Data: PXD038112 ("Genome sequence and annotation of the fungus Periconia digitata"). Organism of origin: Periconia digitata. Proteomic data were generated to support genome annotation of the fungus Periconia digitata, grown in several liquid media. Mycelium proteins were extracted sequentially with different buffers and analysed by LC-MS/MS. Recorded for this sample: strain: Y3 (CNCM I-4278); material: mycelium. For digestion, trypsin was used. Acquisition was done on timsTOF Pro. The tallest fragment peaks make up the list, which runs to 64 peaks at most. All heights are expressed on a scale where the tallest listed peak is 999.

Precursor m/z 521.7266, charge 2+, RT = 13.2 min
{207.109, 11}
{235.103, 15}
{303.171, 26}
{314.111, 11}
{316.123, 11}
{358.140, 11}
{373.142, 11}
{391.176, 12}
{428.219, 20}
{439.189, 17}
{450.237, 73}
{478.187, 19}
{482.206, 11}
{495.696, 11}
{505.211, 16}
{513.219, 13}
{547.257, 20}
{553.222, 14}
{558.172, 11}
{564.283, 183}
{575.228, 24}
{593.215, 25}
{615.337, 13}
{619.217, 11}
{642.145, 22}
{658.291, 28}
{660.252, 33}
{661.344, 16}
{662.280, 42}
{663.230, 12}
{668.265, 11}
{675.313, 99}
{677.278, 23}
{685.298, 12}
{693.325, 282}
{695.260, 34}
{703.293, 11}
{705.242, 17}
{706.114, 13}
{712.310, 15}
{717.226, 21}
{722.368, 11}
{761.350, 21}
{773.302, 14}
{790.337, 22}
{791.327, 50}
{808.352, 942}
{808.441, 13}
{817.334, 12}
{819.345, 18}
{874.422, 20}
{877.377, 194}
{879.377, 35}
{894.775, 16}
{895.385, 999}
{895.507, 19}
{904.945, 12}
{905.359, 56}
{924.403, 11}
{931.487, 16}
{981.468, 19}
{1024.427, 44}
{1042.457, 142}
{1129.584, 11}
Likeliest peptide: FSDENFQR
ID confidence: 0.99
Mods: none
Molecular formula: C45H63N13O16
Precursor mass error: -12.4 ppm
Matched intensity: 75%
Bonds covered: 6 of 7
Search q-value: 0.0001
Protein: Peptidyl-prolyl cis-trans isomerase (PDIGIT_LOCUS7864, A0A9W4UH55)
Protein's organism: Periconia digitata
Neutral mass: 1041.439 Da
Fragment ions: y(7) (895.385) | y(6) (808.352) | y(5) (693.325) | y(7)-18 (877.377) | y(4) (564.283) | y(5)-18 (675.313) | y(3) (450.237) | y(6)-17 (791.327) | y(2) (303.171) | b(5) (593.215) | y(6)-18 (790.337) | y(4)-17 (547.257) | y(7)-18^2 (439.189) | b(2) (235.103) | prec-17^2 (513.219) | a(2) (207.109)